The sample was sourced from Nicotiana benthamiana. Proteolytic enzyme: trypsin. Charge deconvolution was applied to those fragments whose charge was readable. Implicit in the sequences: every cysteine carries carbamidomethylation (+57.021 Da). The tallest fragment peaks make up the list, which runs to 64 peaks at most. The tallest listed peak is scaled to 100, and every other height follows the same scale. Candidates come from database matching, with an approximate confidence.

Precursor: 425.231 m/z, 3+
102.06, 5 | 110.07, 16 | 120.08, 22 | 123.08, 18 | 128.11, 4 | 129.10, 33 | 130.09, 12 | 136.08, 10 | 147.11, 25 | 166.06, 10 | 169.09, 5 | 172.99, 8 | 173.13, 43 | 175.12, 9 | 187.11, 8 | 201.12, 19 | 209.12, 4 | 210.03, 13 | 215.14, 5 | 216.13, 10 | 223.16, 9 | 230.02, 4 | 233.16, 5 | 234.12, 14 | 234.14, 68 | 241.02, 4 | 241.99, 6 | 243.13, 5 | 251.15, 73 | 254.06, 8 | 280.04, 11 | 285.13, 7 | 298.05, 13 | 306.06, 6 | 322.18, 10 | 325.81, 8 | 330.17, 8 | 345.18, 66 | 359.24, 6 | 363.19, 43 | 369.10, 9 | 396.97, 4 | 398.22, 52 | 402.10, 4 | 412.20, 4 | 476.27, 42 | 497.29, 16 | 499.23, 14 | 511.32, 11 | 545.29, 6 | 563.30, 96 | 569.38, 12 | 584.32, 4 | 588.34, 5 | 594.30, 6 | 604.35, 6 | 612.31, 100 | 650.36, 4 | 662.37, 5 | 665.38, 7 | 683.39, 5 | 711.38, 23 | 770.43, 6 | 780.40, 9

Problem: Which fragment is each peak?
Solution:
y1	147.11
y2	234.14
y3	363.19
y4	476.27
y5	563.30
y6	662.37
b2	251.15
b3	398.22
b4	497.29
b5	612.31
b6	711.38
y1-H2O	129.10
y1-NH3	130.09
y2-H2O	216.13
y3-H2O	345.18
y5-H2O	545.29
b5-H2O	594.30
b7-H2O	780.40
a2	223.16
a5	584.32
a6	683.39
int(SI-CO)	173.13
int(VS)	187.11
int(SI)	201.12
int(IE-CO)	215.14
int(IE)	243.13
int(HF)	285.13
int(SIE)	330.17
int(HFVD)	499.23
imm E	102.06
imm H	110.07
imm F	120.08

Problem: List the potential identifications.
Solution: LHFVDVSIESK (99%)

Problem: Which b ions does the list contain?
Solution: b2, b3, b4, b5 and b6.

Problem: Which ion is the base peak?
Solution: Ion b5 is the peak at m/z 612.31: the first 5 residues (LHFVD), charge 1+.